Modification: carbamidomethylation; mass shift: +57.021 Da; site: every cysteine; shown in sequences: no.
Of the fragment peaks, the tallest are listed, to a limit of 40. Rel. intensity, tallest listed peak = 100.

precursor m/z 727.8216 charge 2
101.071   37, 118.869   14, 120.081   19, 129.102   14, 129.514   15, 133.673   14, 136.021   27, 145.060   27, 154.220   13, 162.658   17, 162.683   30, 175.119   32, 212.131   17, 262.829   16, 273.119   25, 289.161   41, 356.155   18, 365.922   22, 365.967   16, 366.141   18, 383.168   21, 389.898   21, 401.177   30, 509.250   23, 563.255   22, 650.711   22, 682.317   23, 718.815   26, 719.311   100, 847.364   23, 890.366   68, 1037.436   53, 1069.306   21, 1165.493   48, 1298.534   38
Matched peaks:
b8: 719.311
y8-NH3: 890.366
y9-NH3: 1037.436
y11-NH3: 1165.493
y3: 289.161
Q immonium: 101.071
y1: 175.119
b5: 401.177
b2: 145.060
prec-H2O 2+: 718.815
b3: 273.119
y10 2+: 563.255
b5-H2O: 383.168
F immonium: 120.081
Shortlist:
1) SGQGAFGNMCRGGR	secure
Calculated mass: 1453.6303 Da | Share of listed intensity explained: 56% | Cleavages seen: 7 of 13 | Protein match: Large ribosomal subunit protein uL4 (RPL4, P36578) | Location: 87-100 | Species: Homo sapiens | Order not fixed by the main ion series: S1-G2, F6-N8, M9-R11

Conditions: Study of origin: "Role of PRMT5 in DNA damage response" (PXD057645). Organism: Homo sapiens. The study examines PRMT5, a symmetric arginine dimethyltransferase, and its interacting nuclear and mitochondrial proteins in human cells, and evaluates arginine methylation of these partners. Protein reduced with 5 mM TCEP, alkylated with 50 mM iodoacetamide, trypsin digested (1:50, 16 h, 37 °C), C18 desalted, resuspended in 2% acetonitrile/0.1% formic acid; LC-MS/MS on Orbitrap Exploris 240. Recorded for this sample: treatment: untreated. Protease used: trypsin. Instrument = Orbitrap Exploris 240; fragmentation = HCD.